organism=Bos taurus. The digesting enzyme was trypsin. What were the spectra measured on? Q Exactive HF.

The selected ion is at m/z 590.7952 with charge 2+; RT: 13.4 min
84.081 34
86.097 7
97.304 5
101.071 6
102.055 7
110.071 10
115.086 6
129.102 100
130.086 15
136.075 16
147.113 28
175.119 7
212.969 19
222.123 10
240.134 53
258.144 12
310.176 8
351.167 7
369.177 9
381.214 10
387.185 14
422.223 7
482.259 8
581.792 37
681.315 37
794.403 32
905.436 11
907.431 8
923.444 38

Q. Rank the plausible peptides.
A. EKELGNEAYK (firm, 99%)

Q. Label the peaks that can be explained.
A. 84.081 -> immonium K-NH3, 86.097 -> immonium L/I, 102.055 -> a1, 129.102 -> y1-H2O, 130.086 -> y1-NH3, 136.075 -> immonium Y, 147.113 -> y1, 240.134 -> b2-H2O, 258.144 -> b2, 310.176 -> y2, 369.177 -> b3-H2O, 381.214 -> y3, 387.185 -> b3, 482.259 -> b4-H2O, 581.792 -> prec-H2O²⁺, 681.315 -> y6, 794.403 -> y7, 905.436 -> y8-H2O, 923.444 -> y8

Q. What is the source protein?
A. Stress-induced-phosphoprotein 1 (STIP1, Q3ZBZ8), residues 228 to 237; it is shared, with other genes numbering 1.

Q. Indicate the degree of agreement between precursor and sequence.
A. Error -1.1 ppm vs. calculated m/z 590.7959.

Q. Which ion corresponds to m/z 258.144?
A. The ion b2 gives the peak at m/z 258.144; it corresponds to the first 2 residues (EK), charge 1+.